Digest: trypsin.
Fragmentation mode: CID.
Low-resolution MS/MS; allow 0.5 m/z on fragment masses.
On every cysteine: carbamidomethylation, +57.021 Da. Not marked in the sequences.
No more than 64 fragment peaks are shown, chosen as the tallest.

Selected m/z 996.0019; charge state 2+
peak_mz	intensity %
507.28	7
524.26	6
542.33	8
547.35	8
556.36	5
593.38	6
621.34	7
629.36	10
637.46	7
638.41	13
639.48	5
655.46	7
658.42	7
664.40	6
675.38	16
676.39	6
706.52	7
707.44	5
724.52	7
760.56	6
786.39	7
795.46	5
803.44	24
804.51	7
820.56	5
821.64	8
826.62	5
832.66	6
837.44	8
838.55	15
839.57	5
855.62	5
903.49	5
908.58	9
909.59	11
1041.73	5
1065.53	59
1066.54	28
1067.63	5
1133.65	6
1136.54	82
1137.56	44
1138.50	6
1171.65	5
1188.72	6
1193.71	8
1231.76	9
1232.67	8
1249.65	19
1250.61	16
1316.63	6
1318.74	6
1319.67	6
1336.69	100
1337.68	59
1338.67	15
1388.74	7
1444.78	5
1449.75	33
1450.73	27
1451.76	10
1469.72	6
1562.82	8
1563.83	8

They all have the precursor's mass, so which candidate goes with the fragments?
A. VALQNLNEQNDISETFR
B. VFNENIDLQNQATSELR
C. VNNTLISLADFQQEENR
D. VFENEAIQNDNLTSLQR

Answer: C
Match counts for b and y ions: 2 for A, 5 for B, 17 for C and 2 for D.

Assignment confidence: 0.99
Peak annotations: 547.35 [y4] | 675.38 [y5] | 803.44 [y6] | 1065.53 [y8] | 1136.54 [y9] | 1249.65 [y10] | 1336.69 [y11] | 1449.75 [y12] | 1562.82 [y13] | 832.66 [y14^2+] | 542.33 [b5] | 655.46 [b6] | 855.62 [b8] | 1041.73 [b10] | 1188.72 [b11] | 1316.63 [b12] | 1444.78 [b13] | 658.42 [y5-17] | 786.39 [y6-17] | 1318.74 [y11-18] | 637.46 [b6-18] | 638.41 [b6-17] | 724.52 [b7-18] | 838.55 [b8-17] | 908.58 [b9-18] | 909.59 [b9-17] | 1171.65 [b11-17] | 639.48 [b6-17 M+1] | 676.39 [y5 M+1] | 804.51 [y6 M+1] | 839.57 [b8-17 M+1] | 1066.54 [y8 M+1] | 1137.56 [y9 M+1] | 1250.61 [y10 M+1] | 1337.68 [y11 M+1] | 1450.73 [y12 M+1] | 1563.83 [y13 M+1]